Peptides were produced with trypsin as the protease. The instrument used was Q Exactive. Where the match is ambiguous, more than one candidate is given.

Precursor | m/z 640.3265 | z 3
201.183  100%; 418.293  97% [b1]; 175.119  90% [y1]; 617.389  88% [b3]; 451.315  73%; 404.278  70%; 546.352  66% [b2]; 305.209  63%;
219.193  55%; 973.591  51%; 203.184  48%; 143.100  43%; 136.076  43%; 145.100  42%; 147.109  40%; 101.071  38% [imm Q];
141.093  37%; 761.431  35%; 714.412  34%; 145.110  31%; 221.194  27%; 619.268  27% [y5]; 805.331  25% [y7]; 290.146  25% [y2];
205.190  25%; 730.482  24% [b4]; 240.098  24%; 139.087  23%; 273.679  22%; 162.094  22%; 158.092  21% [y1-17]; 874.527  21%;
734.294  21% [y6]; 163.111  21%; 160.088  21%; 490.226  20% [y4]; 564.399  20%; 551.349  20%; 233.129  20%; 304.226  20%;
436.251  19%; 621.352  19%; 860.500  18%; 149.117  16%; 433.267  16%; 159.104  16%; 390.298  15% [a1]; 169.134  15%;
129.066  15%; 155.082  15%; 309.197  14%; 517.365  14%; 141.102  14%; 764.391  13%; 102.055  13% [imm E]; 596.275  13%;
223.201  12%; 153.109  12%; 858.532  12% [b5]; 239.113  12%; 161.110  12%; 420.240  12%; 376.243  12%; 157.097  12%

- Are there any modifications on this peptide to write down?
  Yes, specifically an iTRAQ 8-plex tag on the N-terminus.

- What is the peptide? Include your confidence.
  (itraq8)-IQALQQQADEAEDR
Est. probability: 99%
Also possible: none found